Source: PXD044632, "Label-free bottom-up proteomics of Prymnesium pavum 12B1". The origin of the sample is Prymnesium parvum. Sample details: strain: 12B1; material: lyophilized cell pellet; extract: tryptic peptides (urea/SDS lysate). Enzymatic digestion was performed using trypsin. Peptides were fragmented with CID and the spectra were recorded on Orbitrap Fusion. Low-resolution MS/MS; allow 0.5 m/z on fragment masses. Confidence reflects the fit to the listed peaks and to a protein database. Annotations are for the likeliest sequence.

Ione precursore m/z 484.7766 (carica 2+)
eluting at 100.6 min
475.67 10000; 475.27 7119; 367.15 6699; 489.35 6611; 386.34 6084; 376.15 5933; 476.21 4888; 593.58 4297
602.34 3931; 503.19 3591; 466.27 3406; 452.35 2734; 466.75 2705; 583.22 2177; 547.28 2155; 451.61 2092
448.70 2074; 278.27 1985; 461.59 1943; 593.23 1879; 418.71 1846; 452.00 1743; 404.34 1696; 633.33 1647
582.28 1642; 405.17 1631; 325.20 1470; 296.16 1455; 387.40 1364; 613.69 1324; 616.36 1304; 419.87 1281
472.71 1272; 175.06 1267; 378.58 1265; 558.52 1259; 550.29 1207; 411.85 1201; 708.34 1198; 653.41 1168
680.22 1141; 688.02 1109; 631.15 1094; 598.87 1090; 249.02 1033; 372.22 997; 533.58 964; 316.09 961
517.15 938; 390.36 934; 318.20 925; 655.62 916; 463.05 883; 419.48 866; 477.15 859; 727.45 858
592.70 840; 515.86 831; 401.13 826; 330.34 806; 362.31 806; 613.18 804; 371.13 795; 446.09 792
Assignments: 175.06 is y1 | 278.27 is b3-18 | 296.16 is b3 | 367.15 is b4 | 376.15 is y3 | 475.67 is prec-18^2 | 489.35 is y4 | 593.58 is b6 | 602.34 is y5 | 680.22 is b7
Proposed peptides:
#1 [Gln->pyro-Glu]-QIAALLSNR, probability 99%
Mods: cyclisation to pyroglutamate on the N-terminus
Formula: C42H73N13O13
Monoisotopic mass: 967.5451 Da
Matched intensity: 33%
Cleavages seen: 6 of 8
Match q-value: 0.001
Source protein: Myb-like domain-containing protein (AB1Y20_010126, A0AB34K3K3)
Protein positions: 258-266
Organism: Prymnesium parvum
Residues whose order the peaks leave open: Q1-A3